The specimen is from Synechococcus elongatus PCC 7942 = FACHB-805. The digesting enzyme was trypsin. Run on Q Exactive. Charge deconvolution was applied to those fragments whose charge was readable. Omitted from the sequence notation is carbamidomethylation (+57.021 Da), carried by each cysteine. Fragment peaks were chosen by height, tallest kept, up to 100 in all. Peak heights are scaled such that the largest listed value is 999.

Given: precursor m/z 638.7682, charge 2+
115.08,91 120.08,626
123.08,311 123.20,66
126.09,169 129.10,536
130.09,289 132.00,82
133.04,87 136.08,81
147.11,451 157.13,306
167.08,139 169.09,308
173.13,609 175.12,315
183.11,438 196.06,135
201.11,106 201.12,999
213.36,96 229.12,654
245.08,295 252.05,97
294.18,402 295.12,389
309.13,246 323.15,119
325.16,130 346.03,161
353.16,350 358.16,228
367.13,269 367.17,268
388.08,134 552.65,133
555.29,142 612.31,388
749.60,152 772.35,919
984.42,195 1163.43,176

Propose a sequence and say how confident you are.
LDEM[Oxidation]CGGGFFK, probability 0.99

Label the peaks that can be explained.
147.11  y1
294.18  y2
555.29  y5
612.31  y6
772.35  y7
1163.43  y10
229.12  b2
358.16  b3
129.10  y1-H2O
130.09  y1-NH3
201.12  a2
245.08  internal DE
120.08  F immonium
133.04  C(cam) immonium

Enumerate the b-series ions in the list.
b2 and b3.

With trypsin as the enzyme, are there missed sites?
No site was missed.

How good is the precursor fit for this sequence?
We calculate m/z 638.7705, so the error is -3.6 ppm.

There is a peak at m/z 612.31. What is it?
The peak at m/z 612.31 comes from y6, that is, the last 6 residues (GGGFFK), charge 1+.